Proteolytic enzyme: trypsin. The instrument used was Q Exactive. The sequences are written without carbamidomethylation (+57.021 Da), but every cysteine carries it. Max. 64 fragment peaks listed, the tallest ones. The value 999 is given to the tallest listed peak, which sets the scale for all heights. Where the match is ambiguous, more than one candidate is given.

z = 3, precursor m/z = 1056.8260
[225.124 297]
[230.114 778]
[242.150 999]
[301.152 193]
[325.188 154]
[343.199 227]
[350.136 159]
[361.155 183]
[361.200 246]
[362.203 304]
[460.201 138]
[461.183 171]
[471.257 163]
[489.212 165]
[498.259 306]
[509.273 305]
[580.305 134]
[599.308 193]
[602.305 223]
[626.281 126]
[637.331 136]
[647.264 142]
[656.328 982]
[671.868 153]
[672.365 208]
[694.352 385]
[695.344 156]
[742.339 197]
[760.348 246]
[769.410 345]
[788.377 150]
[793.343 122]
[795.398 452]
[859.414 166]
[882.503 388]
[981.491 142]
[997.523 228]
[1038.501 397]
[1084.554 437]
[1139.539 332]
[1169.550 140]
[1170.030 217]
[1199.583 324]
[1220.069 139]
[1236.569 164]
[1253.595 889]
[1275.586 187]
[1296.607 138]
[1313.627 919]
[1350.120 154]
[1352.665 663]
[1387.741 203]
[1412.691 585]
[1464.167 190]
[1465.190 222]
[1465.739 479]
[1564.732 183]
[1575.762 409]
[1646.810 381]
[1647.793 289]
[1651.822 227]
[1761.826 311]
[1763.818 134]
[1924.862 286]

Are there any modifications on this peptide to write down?
No, nothing to report.

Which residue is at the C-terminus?
Arginine, i.e. R.

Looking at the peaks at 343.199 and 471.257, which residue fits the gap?
The gap amounts to 128.058; the matching residue is glutamine (Q) at residue mass 128.059.

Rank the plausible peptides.
LQTQMQTGENIYDAYVNDSDLIGTHWR
Probability: 0.99

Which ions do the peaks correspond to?
225.124 -> b2-NH3; 242.150 -> b2; 325.188 -> b3-H2O; 343.199 -> b3; 350.136 -> internal YDA; 361.155 -> internal TQM; 361.200 -> y2; 471.257 -> b4; 489.212 -> internal QTQM; 498.259 -> y3; 599.308 -> y4; 602.305 -> b5; 656.328 -> y5; 769.410 -> y6; 788.377 -> y13^2+; 882.503 -> y7; 997.523 -> y8; 1084.554 -> y9; 1169.550 -> y20^2+; 1199.583 -> y10; 1220.069 -> y21^2+; 1275.586 -> y22-NH3^2+; 1296.607 -> y11-NH3; 1313.627 -> y11; 1412.691 -> y12; 1464.167 -> y25^2+; 1575.762 -> y13; 1646.810 -> y14; 1761.826 -> y15
Probable co-eluting peptide: TGAACWLVNTGWTGGAFGTGK, 2+, precursor 1056.50. Ions: 230.114 -> b3; 301.152 -> b4; 362.203 -> y4; 461.183 -> b5; 509.273 -> y5; 637.331 -> y7; 647.264 -> b6; 694.352 -> y8; 760.348 -> b7; 795.398 -> y9; 859.414 -> b8; 1038.501 -> y11; 1253.595 -> y13; 1352.665 -> y14; 1465.739 -> y15; 1651.822 -> y16